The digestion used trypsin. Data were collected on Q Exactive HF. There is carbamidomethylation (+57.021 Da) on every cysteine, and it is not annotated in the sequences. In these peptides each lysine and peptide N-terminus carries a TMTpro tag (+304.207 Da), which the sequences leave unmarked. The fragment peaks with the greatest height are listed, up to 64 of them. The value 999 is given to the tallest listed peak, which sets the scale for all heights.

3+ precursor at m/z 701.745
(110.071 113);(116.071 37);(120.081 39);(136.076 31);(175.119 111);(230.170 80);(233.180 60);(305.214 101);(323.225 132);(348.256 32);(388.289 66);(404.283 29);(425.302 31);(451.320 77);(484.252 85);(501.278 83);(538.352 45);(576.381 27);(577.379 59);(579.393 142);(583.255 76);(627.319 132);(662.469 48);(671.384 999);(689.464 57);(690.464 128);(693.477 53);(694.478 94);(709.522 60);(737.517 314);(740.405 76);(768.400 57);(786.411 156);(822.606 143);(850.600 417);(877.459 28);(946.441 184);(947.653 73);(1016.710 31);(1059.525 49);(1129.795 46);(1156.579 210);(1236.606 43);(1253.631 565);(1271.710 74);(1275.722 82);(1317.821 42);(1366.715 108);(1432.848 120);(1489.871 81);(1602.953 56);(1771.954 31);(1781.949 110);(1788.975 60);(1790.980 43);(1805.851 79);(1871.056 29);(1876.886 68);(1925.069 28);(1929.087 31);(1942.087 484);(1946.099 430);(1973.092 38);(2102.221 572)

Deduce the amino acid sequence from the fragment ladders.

The precursor at m/z 701.745, charge 3+, has a neutral mass of 2102.213 Da.

y ions, from the C-terminus, starting at water plus a proton (19.018):
y1 175.119: +156.101 = R
y(n) 501.278: +326.159 = residues left unassigned
y(n) 671.384: +170.106 = a mass that would fit A + V, or G + L/I
y(n) 786.411: +115.027 = tentatively D
y(n) 946.441: +160.030 = C(+57.02)
y(n) 1059.525: +113.084 = L/I
y(n) 1156.579: +97.054 = P
y(n) 1253.631: +97.052 = P
y(n) 1366.715: +113.084 = L/I
From the last y ion up to MH+: 736.51 = K(+304.21) with the terminal +304.21

b ladder from the N-terminus, baseline proton = 1.007:
b1 737.517: +736.510 = K(+304.21) with the terminal +304.21
b2 850.600: +113.083 = L/I
b3 947.653: +97.053 = P
b(n) 1317.821: +370.168 = residues left unassigned
b(n) 1432.848: +115.027 = tentatively D
b(n) 1489.871: +57.023 = G
b(n) 1602.953: +113.082 = L/I

Reading, N- to C-terminus: KLPPLC<gap 115.027>GL<gap 326.159>R (unresolved stretches are given as masses). Read L as L or I.

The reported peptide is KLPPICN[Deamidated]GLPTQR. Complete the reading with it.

115.027 Da is N[Deamidated], whose residues add up to 115.027.
326.159 Da is PTQ, whose residues add up to 326.159.
Calculated mass 2102.217 Da; observed 2102.213 Da.

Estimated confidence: 0.99
Peaks accounted for:
- 671.384: y_6
- 1253.631: y_11
- 850.600: b_2
- 737.517: b_1
- 1156.579: y_10
- 946.441: y_8
- 786.411: y_7
- 822.606: a_2
- 579.393: b_5^2
- 627.319: y_11^2
- 1432.848: b_7
- 175.119: y_1
- 1366.715: y_12
- 305.214: whole tag
- 484.252: y_4-NH3
- 501.278: y_4
- 1489.871: b_8
- 583.255: internal-PPICN[Deamidated]
- 947.653: b_3
- 709.522: a_1
- 768.400: y_7-H2O
- 1602.953: b_9
- 1059.525: y_9
- 1236.606: y_11-NH3
- 1317.821: b_6